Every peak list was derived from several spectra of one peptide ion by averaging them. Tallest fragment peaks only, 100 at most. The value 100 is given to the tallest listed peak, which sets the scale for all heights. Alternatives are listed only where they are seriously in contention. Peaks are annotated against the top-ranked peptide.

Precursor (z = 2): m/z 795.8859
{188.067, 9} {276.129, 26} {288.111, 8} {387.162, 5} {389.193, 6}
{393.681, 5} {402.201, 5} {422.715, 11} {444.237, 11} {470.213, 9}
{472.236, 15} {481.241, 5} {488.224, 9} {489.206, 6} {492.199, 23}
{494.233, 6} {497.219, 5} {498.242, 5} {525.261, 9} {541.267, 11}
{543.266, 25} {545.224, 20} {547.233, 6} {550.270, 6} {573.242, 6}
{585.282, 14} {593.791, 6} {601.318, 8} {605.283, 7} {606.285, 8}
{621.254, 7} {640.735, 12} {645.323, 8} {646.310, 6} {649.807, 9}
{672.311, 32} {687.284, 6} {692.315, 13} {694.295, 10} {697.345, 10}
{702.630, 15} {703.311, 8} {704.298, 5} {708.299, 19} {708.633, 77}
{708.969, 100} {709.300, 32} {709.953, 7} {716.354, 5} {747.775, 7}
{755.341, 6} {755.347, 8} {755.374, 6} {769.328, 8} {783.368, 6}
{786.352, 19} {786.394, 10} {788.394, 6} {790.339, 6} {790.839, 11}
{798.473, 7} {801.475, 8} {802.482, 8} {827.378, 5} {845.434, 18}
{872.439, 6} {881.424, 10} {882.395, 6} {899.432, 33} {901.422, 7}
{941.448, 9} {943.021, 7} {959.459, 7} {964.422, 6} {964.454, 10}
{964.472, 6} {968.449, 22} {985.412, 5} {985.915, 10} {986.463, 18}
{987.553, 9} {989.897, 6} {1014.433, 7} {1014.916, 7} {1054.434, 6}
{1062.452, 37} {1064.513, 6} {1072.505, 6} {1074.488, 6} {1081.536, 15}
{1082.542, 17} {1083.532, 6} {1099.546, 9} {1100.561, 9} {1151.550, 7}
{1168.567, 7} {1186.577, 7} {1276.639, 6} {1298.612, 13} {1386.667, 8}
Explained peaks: y2 at 276.129 | internal-SEA at 288.111 | y3-H2O at 387.162 | a5 at 444.237 | b5 at 472.236 | y4 at 492.199 | b6-H2O at 525.261 | b6 at 543.266 | y5 at 605.283 | b7 at 672.311 | y6 at 692.315 | b8-NH3 at 769.328 | b8 at 786.352 | b9-H2O at 881.424 | b9 at 899.432 | y8-H2O at 901.422 | b10-H2O at 968.449 | b10 at 986.463 | b11-H2O at 1081.536 | b11-H2O 13C at 1082.542 | b11-H2O 13C2 at 1083.532 | b11 at 1099.546 | b11 13C at 1100.561 | b12-H2O at 1168.567 | b12 at 1186.577
Potential peptides: {"VSDGLAENLSLSEAW": "firm"}
Calculated mass: 1589.7573 Da; Cleavages seen: 9 of 14; Protein: Photosystem II CP47 reaction center protein (psbB, P05641); Species: Zea mays; Order not fixed by the main ion series: V1-L5, A14-W15

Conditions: Sample: Zea mays. Fragmentation method: CID.